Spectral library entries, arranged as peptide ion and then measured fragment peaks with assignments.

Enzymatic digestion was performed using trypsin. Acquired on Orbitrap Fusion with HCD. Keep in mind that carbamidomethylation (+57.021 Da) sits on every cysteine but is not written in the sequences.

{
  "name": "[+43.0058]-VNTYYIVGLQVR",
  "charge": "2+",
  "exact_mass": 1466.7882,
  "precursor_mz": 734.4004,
  "peak_list": [[120.081, 240], [126.055, 68], [129.102, 211], [136.076, 382, "imm. Y"], [143.081, 94, "b1"], [173.386, 182], [175.119, 205, "y1"], [183.149, 103], [198.087, 97, "int(NT-H2O)"], [201.123, 179], [204.086, 88], [211.144, 115], [214.118, 93], [215.138, 71], [216.098, 76, "int(NT)"], [226.118, 73], [228.134, 66, "int(QV)"], [229.118, 75], [244.129, 78], [257.124, 200, "b2"], [261.157, 71], [297.156, 112], [330.179, 72, "a3"], [332.191, 66], [340.162, 644, "b3-H2O"], [358.172, 417, "b3"], [402.246, 169, "y3"], [503.224, 356, "b4-H2O"], [515.328, 95, "y4"], [521.233, 228, "b4"], [572.351, 599, "y5"], [671.420, 571, "y6"], [684.298, 150, "b5"], [772.416, 67], [784.502, 485, "y7"], [947.567, 999, "y8"], [1038.509, 74], [1110.634, 326, "y9"], [1211.673, 69, "y10"], [1212.685, 72, "y10 isotope"]]
}
Chance of being right: 0.90